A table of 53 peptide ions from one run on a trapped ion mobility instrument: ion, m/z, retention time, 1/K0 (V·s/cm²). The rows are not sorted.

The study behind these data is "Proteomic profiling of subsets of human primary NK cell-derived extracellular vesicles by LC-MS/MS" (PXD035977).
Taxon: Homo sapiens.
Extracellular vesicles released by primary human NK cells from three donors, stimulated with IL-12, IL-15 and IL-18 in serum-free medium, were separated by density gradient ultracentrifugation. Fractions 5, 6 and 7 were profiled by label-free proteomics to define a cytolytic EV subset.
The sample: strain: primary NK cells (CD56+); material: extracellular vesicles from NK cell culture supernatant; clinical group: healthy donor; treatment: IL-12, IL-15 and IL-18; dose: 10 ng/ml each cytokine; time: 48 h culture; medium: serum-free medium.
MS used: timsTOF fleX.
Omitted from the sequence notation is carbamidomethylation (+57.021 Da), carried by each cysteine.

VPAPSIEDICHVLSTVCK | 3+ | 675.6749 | 43.8 min | 0.887
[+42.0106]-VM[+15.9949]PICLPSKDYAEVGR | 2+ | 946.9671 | 33.0 min | 1.199
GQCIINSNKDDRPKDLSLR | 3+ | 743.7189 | 14.6 min | 0.968
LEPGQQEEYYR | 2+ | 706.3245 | 13.2 min | 0.971
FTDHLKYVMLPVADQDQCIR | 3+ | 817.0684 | 59.3 min | 0.956
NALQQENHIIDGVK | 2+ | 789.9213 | 18.0 min | 1.130
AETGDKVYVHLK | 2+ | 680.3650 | 10.2 min | 1.023
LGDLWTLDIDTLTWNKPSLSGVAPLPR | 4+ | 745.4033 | 56.7 min | 1.042
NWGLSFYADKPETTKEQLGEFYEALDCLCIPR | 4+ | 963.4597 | 54.5 min | 1.151
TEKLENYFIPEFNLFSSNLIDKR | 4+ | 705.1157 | 51.9 min | 0.974
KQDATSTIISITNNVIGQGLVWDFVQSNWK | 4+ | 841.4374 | 62.3 min | 1.089
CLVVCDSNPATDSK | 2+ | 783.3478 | 16.1 min | 1.037
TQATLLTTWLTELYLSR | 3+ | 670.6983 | 61.4 min | 0.907
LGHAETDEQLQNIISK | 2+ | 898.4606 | 21.9 min | 1.115
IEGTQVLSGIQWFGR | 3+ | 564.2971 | 45.2 min | 0.884
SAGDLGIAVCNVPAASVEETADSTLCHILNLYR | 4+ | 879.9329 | 60.2 min | 1.098
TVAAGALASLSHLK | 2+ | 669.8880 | 26.1 min | 1.062
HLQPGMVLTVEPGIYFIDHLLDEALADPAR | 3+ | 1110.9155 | 63.9 min | 1.244
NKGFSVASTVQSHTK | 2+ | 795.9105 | 9.9 min | 1.130
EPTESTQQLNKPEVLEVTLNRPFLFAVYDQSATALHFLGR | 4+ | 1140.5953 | 56.1 min | 1.266
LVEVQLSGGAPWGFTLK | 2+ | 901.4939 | 34.6 min | 1.140
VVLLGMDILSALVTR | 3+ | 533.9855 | 62.7 min | 0.866
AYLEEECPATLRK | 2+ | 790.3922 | 15.7 min | 1.049
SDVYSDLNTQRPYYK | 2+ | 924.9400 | 19.3 min | 1.159
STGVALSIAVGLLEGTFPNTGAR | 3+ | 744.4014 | 59.7 min | 1.008
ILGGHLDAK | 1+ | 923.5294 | 62.1 min | 1.268
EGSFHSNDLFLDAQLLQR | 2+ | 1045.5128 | 38.9 min | 1.222
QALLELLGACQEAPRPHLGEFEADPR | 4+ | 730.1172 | 39.5 min | 0.940
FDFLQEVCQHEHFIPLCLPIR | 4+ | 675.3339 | 53.7 min | 0.932
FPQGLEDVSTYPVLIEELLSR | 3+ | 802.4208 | 63.1 min | 1.041
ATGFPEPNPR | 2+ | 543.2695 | 13.5 min | 0.862
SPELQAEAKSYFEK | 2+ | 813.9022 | 56.1 min | 1.103
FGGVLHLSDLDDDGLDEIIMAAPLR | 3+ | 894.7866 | 57.4 min | 1.162
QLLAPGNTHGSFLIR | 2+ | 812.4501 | 26.3 min | 1.110
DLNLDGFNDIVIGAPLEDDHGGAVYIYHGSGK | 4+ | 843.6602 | 49.0 min | 1.109
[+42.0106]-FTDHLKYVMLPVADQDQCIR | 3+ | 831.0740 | 38.4 min | 1.080
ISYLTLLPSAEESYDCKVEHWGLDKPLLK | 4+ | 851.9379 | 44.6 min | 1.057
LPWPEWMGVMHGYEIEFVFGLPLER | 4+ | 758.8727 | 63.4 min | 1.021
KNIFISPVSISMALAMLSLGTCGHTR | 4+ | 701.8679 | 57.9 min | 1.006
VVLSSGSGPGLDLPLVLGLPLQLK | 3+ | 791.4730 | 61.7 min | 1.055
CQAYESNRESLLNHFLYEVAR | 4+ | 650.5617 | 36.0 min | 0.924
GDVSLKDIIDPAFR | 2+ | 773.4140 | 37.6 min | 1.078
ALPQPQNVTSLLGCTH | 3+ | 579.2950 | 36.3 min | 0.872
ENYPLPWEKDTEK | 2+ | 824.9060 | 23.1 min | 1.084
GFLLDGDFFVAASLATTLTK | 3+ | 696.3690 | 65.2 min | 0.992
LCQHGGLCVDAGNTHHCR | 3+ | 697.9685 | 8.1 min | 0.977
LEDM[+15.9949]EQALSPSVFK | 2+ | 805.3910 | 27.5 min | 1.065
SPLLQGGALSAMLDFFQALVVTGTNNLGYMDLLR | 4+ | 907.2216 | 65.9 min | 1.101
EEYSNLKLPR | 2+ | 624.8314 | 16.6 min | 0.958
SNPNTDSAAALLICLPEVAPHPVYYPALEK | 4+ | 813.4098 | 52.1 min | 1.099
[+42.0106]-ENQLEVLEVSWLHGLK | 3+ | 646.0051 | 54.8 min | 0.921
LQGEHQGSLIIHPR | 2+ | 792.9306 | 11.3 min | 1.093
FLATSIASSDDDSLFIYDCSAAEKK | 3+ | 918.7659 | 38.8 min | 1.128